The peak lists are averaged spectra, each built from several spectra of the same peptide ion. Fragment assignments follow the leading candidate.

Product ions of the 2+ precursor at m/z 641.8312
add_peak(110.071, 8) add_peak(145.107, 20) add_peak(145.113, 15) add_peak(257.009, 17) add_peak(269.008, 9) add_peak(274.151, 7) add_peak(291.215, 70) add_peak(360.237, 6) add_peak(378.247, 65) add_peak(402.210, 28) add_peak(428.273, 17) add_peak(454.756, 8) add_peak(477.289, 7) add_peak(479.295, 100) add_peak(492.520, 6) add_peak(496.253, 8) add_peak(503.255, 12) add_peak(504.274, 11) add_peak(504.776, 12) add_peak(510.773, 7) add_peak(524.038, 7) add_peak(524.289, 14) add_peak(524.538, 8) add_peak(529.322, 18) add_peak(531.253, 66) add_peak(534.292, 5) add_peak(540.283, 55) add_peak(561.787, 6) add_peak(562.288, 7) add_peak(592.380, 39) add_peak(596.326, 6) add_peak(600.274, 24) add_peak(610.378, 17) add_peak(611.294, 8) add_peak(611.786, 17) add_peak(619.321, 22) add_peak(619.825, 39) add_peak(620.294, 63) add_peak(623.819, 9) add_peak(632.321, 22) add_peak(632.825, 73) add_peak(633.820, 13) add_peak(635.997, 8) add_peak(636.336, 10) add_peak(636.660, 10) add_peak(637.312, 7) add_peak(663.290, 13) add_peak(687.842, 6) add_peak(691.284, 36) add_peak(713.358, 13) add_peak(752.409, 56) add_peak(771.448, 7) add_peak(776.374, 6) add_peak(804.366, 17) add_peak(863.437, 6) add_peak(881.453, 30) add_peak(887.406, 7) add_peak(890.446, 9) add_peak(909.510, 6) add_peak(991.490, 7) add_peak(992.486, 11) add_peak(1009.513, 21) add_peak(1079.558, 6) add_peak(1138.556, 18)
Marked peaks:
- y(1) +K[iTRAQ4plex], 291.215
- y(2) +S, 378.247
- y(3) +T, 479.295
- y(4) +I, 592.380
- y(5) +C[Carbamidomethyl], 752.409
- y(6) +E, 881.453
- y(7) +Q, 1009.513
- b(1) +[iTRAQ4plex]-E, 274.151
- b(2) +Q, 402.210
- b(3) +E, 531.253
- b(4) +C[Carbamidomethyl], 691.284
- b(5) +I, 804.366
- y(2)-H2O, 360.237
- y(6)-H2O, 863.437
- y(7)-H2O^2, 496.253
- b(6)-H2O, 887.406
- a(3), 503.255
- a(4), 663.290
- a(5), 776.374
- precursor-H2O^2, 632.825
- cleaved tag, 145.107
Leading candidate: [iTRAQ4plex]-EQEC[Carbamidomethyl]ITSK[iTRAQ4plex]
Estimated confidence: near certain, 99%
Other possibilities: none found
Modified residues: an iTRAQ 4-plex tag on the N-terminus, carbamidomethylation on C4 and an iTRAQ 4-plex tag on K8
Chemical formula: C47[13C]6H91N13[15N]2O19S
Calculated monoisotopic mass: 1281.6478 Da
Residues whose order the peaks leave open: none

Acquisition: Sample from Plasmodium falciparum. Fragmented using HCD.